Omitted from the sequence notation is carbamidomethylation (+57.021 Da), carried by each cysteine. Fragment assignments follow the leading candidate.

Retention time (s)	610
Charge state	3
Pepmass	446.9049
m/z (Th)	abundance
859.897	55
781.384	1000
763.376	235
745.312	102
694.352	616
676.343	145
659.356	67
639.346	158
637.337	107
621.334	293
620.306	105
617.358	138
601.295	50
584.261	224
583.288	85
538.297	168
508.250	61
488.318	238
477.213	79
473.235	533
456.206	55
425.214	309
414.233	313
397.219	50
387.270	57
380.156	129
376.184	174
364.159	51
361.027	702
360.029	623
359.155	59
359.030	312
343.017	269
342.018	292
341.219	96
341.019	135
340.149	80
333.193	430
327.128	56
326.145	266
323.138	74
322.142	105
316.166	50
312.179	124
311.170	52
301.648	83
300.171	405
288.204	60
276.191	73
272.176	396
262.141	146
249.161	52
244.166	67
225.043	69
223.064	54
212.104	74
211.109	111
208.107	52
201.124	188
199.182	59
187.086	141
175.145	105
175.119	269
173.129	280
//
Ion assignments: 262.141 y2, 311.170 b6-H2O^2, 326.145 b3, 327.128 int. PND, 359.155 y3-NH3, 376.184 y3, 397.219 a4, 425.214 b4, 456.206 y4-NH3, 473.235 y4, 538.297 b5, 583.288 y5-H2O, 584.261 y5-NH3, 601.295 y5, 621.334 b6-H2O, 639.346 b6
Suggested sequence: STHVITVQPNDK, 0.99
Intensity explained: 22%
Bond coverage: 8 of 11
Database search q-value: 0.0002
Precursor neutral mass: 1337.693 Da
Order not shown by the fragments: S1-H3, D11-K12

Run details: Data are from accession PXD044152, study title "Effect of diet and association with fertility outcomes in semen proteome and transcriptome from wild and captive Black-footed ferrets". Sample from Mustela nigripes. Conditions of this sample: material: semen (pooled by diet group); method: C18 nanoLC 60 min, Orbitrap Exploris 480, data-dependent acquisition. Peptides were produced with trypsin as the protease.